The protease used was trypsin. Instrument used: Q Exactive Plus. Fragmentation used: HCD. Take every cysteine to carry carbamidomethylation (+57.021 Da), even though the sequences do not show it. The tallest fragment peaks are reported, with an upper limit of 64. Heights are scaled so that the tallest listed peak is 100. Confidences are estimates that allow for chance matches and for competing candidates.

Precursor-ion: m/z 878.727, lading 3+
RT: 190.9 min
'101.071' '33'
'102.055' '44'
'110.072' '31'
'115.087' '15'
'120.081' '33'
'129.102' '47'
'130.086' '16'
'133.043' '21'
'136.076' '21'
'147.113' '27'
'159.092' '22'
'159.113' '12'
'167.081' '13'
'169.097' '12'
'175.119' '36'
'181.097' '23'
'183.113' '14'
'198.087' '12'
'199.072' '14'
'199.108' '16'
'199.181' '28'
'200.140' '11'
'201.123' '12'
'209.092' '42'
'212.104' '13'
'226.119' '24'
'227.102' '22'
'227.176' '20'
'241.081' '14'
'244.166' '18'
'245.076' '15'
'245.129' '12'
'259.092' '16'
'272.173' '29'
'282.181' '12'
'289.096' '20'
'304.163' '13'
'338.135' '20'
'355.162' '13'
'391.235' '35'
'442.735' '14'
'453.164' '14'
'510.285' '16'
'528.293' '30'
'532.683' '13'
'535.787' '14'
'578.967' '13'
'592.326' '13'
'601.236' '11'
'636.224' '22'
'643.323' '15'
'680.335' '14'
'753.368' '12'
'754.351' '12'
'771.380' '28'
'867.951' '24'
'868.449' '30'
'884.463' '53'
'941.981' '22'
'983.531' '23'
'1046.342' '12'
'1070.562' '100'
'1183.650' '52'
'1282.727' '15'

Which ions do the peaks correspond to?
147.113 y_1, 391.235 y_3, 528.293 y_4, 643.323 y_5, 771.380 y_6, 884.463 y_7, 442.735 y_7++, 983.531 y_8, 1070.562 y_9, 535.787 y_9++, 1183.650 y_10, 592.326 y_10++, 1282.727 y_11, 941.981 y_16++, 227.102 b_2, 129.102 y_1-H2O, 130.086 y_1-NH3, 510.285 y_4-H2O, 753.368 y_6-H2O, 754.351 y_6-NH3, 209.092 b_2-H2O, 338.135 b_3-H2O, 453.164 b_4-H2O, 1046.342 b_9-H2O, 102.055 a_1, 199.108 a_2, 183.113 IS-H2O internal, 201.123 IS internal, 212.104 PN internal, 245.076 ED internal, 245.129 PF internal, 289.096 CQ internal, 601.236 PNTCQ internal, 101.071 Imm-Q, 110.072 Imm-H, 120.081 Imm-F, 133.043 Imm-C(cam)

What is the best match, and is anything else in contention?
EPEDNS[Phospho]PNTCQVISVIQDHPFK
Match confidence: near certain, 98%

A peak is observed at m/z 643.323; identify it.
The peak at m/z 643.323 is assigned to y_5, which represents the last 5 residues (DHPFK), charge 1+.

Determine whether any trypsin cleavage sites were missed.
Count: 0.

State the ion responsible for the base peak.
The identity of the m/z 1070.562 peak is y_9: the last 9 residues (SVIQDHPFK), charge 1+.